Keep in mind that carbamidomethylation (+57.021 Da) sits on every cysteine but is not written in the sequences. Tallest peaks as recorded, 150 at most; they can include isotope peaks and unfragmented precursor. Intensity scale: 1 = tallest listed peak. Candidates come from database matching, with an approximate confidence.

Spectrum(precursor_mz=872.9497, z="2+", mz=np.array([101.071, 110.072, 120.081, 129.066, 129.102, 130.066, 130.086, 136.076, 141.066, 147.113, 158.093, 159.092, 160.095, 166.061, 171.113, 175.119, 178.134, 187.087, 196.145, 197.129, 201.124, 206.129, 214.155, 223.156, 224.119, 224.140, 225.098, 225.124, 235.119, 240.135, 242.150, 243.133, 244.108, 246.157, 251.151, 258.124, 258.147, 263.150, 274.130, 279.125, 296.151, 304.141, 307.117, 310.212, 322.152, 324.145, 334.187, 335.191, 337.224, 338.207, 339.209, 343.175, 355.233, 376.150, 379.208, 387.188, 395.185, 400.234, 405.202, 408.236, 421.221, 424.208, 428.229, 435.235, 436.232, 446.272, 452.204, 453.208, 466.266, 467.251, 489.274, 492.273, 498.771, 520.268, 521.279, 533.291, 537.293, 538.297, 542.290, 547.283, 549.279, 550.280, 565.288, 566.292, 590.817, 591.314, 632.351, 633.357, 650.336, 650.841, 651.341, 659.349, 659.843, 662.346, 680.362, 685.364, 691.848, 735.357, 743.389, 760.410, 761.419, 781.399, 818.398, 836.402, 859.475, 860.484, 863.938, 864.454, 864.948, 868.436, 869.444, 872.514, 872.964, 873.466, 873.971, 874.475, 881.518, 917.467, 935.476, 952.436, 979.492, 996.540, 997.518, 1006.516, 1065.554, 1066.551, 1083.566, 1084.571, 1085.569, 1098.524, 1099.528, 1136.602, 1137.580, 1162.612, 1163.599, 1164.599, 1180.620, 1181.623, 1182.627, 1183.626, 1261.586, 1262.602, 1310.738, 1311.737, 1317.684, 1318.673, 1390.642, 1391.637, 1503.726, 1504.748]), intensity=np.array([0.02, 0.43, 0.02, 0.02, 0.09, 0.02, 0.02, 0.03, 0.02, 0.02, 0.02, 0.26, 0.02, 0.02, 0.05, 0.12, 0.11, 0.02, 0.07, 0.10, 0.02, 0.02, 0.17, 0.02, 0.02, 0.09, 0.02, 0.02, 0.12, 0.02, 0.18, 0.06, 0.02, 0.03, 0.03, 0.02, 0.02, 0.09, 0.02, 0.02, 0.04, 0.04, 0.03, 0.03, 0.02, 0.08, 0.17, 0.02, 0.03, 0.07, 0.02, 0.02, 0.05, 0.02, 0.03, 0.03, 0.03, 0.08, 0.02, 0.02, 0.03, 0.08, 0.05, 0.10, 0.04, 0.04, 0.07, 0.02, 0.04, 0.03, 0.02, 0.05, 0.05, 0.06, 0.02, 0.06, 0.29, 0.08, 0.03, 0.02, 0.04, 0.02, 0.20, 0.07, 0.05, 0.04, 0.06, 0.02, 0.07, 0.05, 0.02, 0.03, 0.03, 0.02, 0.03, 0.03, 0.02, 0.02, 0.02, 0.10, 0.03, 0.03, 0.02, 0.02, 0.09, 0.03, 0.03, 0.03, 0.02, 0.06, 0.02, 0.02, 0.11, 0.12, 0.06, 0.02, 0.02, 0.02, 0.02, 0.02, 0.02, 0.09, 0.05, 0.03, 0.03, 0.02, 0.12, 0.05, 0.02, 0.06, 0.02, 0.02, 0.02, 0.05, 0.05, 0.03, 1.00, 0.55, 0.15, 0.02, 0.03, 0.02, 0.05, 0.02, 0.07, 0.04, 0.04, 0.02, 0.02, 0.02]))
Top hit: IGAWHPSHVQWTVAR
Certainty: 0.99
Theoretical neutral mass: 1743.8958 Da
Precursor error: -6.2 ppm
Backbone bonds with an ion: 12 of 14
Source protein: Large ribosomal subunit protein uL3 (rpl-3, P59671)
Position in protein: 253-267
Species: Neurospora crassa
Measured neutral mass: 1743.885 Da
Fragment annotation:
y1 175.119
y2 246.157
y4 446.272
y5 632.351
y6 760.410
y7 859.475
y8 996.540
y8++ 498.771
y9 1083.566
y9++ 542.290
y10 1180.620
y10++ 590.817
y11 1317.684
y11++ 659.349
b2 171.113
b3 242.150
b4 428.229
b5 565.288
b6 662.346
y1-NH3 158.093
y6-NH3 743.389
y9-H2O 1065.554
y9-H2O++ 533.291
y10-H2O 1162.612
y10-NH3 1163.599
y11-H2O++ 650.336
b3-H2O 224.140
b5-H2O 547.283
b12-H2O++ 691.848
a3 214.155
a4 400.234
a5 537.293
int(GA) 129.066
int(TV) 201.124
int(SH) 225.098
int(HP) 235.119
int(AW) 258.124
int(WH-CO) 296.151
int(HPS-H2O) 304.141
int(HPS) 322.152
int(WH) 324.145
int(AWH) 395.185
int(PSHV) 421.221
int(GAWH) 452.204
int(PSHVQ) 549.279
int(PSHVQW) 735.357
imm(Q) 101.071
imm(H) 110.072
imm(W) 159.092
imm(W) 13C 160.095
int(GAWH) 13C 453.208
a5 13C 538.297
int(PSHVQ) 13C 550.280
b5 13C 566.292
y10++ 13C 591.314
y5 13C 633.357
y11-H2O++ 13C 650.841
y11-H2O++ 13C2 651.341
y6 13C 761.419
y7 13C 860.484
y9-H2O 13C 1066.551
y9 13C 1084.571
y9 13C2 1085.569
y10-NH3 13C 1164.599
y10 13C 1181.623
y10 13C2 1182.627
y10 13C3 1183.626

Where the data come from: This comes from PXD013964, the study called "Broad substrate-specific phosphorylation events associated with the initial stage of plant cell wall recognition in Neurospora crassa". Biological source: Neurospora crassa. Experimental condition: strain: FGSC 2489; genotype: wild type; medium: Vogel's salts, pre-grown on 2% sucrose; treatment: glucomannodextrins; dose: 2 mM; time: 2 minute. The protease here was trypsin. The peptides were measured on Q Exactive.